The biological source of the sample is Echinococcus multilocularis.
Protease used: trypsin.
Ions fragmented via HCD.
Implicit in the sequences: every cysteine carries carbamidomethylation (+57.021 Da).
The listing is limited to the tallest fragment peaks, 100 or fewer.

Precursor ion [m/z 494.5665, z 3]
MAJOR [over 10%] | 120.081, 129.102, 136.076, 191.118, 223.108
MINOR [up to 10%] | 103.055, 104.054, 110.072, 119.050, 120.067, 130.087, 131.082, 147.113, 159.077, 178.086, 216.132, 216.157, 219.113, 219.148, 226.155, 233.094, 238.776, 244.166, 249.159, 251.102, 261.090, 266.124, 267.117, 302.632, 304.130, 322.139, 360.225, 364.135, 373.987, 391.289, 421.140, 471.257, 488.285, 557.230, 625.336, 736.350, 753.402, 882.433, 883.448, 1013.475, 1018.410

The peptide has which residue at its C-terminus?
Lysine, i.e. K.

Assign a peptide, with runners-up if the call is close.
FASYMEQHQNVK
Match confidence: 0.99

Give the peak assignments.
- M immonium, 104.054
- H immonium, 110.072
- F immonium, 120.081
- y1-18, 129.102
- y1-17, 130.087
- int AS-28, 131.082
- Y immonium, 136.076
- y1, 147.113
- int AS, 159.077
- a2, 191.118
- b2, 219.113
- int SY-28, 223.108
- int ME-28, 233.094
- int SY, 251.102
- int ME, 261.090
- int QH, 266.124
- int ASY-18, 304.130
- int ASY, 322.139
- y3, 360.225
- y4-17, 471.257
- y4, 488.285
- y5, 625.336
- y6, 753.402
- y7, 882.433
- y8, 1013.475

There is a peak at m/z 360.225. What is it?
At m/z 360.225: y3, corresponding to the last 3 residues (NVK), charge 1+.

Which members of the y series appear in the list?
y1, y3, y4, y5, y6, y7 and y8.

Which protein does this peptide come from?
Alpha-1,4 glucan phosphorylase (EmuJ_000501600, A0A068Y3L6), residues 543 to 554.

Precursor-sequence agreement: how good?
Theoretical m/z 494.5662; mass error +0.5 ppm.